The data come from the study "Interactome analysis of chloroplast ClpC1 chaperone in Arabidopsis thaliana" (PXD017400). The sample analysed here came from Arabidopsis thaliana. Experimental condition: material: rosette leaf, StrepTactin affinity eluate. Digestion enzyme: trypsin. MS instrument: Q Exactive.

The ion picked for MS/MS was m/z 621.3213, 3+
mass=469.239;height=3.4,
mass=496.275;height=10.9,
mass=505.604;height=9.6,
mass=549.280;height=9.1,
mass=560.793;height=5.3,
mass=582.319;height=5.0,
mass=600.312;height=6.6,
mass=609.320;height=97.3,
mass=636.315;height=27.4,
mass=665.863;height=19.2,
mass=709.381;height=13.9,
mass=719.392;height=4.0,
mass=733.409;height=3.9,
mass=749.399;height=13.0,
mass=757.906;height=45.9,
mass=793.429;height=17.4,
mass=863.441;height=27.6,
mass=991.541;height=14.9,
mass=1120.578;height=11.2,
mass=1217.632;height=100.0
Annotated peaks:
549.28 y4
636.32 y5
749.40 y6
863.44 y7
991.54 y8
496.28 y8++
1120.58 y9
560.79 y9++
1217.63 y10
609.32 y10++
665.86 y11++
709.38 y12++
757.91 y13++
505.60 y13+++
793.43 y14++
600.31 y10-H2O++
469.24 internal-PEKN
Candidates: {"EFAPSIPEKNISC[Carbamidomethyl]LTR": "secure"}
Formula: C81H132N22O26S | Mass error: +0.9 ppm | Share of listed intensity explained: 97% | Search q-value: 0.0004 | Order taken from the database: E1-F2, C13-R16